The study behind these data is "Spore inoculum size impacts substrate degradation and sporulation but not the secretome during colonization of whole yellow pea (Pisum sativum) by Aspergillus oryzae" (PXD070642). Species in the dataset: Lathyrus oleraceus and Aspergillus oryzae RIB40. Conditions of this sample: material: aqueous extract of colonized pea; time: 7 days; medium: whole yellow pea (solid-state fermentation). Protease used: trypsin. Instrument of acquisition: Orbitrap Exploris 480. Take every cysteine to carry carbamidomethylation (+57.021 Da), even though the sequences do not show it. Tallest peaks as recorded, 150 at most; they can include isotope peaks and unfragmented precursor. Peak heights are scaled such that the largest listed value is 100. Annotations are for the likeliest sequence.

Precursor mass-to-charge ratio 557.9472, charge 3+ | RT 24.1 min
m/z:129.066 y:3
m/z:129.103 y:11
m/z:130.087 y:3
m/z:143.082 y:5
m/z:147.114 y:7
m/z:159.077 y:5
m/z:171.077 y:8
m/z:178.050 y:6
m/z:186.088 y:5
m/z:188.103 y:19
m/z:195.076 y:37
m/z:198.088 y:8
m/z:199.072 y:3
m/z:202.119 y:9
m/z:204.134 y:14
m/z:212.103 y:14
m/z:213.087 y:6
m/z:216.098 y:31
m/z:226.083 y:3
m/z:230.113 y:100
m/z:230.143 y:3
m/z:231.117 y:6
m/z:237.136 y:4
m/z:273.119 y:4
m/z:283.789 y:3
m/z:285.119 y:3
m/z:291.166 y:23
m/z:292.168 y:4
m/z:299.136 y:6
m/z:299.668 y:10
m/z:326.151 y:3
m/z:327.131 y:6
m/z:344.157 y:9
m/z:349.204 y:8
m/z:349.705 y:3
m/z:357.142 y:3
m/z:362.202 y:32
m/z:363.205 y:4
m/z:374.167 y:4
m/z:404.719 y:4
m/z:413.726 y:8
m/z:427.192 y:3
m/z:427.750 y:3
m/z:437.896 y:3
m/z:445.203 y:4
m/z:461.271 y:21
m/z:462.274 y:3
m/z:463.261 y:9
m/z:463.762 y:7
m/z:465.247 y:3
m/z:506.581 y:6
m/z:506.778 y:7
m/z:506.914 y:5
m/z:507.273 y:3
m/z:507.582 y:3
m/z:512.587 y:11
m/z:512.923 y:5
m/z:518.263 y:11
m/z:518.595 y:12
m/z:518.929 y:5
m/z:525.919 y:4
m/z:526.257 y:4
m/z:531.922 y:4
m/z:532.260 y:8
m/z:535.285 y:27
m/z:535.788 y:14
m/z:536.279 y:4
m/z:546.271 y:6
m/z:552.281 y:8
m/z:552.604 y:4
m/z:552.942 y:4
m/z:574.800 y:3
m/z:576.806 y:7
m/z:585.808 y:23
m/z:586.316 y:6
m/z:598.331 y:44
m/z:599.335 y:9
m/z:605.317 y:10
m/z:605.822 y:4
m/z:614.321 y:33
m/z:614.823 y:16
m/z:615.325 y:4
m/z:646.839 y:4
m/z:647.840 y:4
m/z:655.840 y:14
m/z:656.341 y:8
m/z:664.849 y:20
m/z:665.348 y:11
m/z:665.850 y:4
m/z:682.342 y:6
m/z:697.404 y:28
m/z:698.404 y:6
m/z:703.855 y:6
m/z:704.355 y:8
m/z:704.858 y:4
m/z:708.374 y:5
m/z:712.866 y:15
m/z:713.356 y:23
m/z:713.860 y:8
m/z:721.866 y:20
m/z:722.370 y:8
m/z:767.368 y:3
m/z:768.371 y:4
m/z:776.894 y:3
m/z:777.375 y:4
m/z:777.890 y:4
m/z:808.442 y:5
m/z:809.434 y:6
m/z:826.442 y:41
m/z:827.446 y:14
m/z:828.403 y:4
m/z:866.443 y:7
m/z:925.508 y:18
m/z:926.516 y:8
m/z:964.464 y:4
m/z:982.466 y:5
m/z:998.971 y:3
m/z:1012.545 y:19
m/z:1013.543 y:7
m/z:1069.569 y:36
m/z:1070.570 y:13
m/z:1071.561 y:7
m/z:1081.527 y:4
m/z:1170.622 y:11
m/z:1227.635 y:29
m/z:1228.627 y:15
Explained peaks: 147.114: y1+, 204.134: y2+, 291.166: y3+, 362.202: y4+, 461.271: y5+, 598.331: y6+, 299.668: y6++, 697.404: y7+, 349.204: y7++, 826.442: y8+, 413.726: y8++, 925.508: y9+, 463.261: y9++, 1012.545: y10+, 506.778: y10++, 1069.569: y11+, 535.285: y11++, 1170.622: y12+, 585.808: y12++, 1227.635: y13+, 614.321: y13++, 664.849: y14++, 721.866: y15++, 230.113: b2+, 344.157: b3+, 445.203: b4+, 129.103: y1-H2O+, 130.087: y1-NH3+, 808.442: y8-H2O+, 404.719: y8-H2O++, 576.806: y12-H2O++, 605.317: y13-H2O++, 655.840: y14-H2O++, 712.866: y15-H2O++, 713.356: y15-NH3++, 776.894: y16-H2O++, 777.375: y16-NH3++, 212.103: b2-H2O+, 213.087: b2-NH3+, 326.151: b3-H2O+, 327.131: b3-NH3+, 427.192: b4-H2O+, 682.342: b14-H2O++, 202.119: a2+, 552.281: parent-NH3+++, 159.077: internal-TG, 188.103: internal-NT-CO, 198.088: internal-NT-H2O, 216.098: internal-NT, 237.136: internal-VH, 273.119: internal-NTG, 374.167: internal-NTGT, 465.247: internal-VEVH, 231.117: b2+ 13C, 292.168: y3+ 13C, 349.705: y7++ 13C, 363.205: y4+ 13C, 462.274: y5+ 13C, 463.762: y9++ 13C, 535.788: y11++ 13C, 599.335: y6+ 13C, 605.822: y13-H2O++ 13C, 614.823: y13++ 13C, 615.325: y13++ 13C2, 656.341: y14-H2O++ 13C, 665.348: y14++ 13C, 665.850: y14++ 13C2, 698.404: y7+ 13C, 713.860: y15-NH3++ 13C, 722.370: y15++ 13C, 827.446: y8+ 13C, 926.516: y9+ 13C, 1013.543: y10+ 13C, 1070.570: y11+ 13C, 1228.627: y13+ 13C
Best hit: TQNTGTGSVEVHVASGK [99%]
Formula: C68H114N22O27
Monoisotopic mass: 1670.8224 Da
Matched intensity: 78%
Cleavages seen: 15 of 16
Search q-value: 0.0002
Protein match: DNA, SC003 (AO090003000935, Q2UK66)
Position in protein: 291-307